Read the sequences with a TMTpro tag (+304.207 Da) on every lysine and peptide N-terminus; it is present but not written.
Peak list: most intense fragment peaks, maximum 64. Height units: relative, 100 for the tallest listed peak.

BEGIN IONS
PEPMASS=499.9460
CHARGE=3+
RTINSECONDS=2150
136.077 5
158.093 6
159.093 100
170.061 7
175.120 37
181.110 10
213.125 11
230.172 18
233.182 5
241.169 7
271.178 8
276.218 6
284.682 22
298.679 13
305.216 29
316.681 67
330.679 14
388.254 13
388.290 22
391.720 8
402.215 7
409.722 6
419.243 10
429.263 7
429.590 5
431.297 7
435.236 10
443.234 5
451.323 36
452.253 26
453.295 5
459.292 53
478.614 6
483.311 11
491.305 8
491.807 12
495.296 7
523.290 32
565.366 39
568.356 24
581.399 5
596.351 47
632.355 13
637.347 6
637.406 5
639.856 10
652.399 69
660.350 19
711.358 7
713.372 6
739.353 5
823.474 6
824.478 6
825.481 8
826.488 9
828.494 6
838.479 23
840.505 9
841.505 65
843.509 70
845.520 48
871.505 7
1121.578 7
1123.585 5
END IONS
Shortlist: {"M(ox)AHWSNK": "99%"}
Mods: oxidation on M1
Error: +7.1 ppm
Explained intensity: 43%
Backbone bonds with an ion: 6 of 6
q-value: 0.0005
Species: Mus musculus
Measured neutral mass: 1496.816 Da
Order not fixed by the main ion series: none
Explained peaks:
- W immonium, 159.09
- cleaved tag, 305.22
- b3^2, 330.68
- y1, 451.32
- b1, 452.25
- b2-CH4SO, 459.29
- precursor-CH4SO^3, 478.61
- a2, 495.30
- b2, 523.29
- y2, 565.37
- b3-CH4SO, 596.35
- a3, 632.36
- y3, 652.40
- b3, 660.35
- y4, 838.48

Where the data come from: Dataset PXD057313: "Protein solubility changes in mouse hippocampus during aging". Sample organism: Mus musculus. The sample: run type: fraction series; material: hippocampus; fraction: 20. The proteins had been digested by trypsin. Fragmentation by HCD; spectra measured on Orbitrap Exploris 480.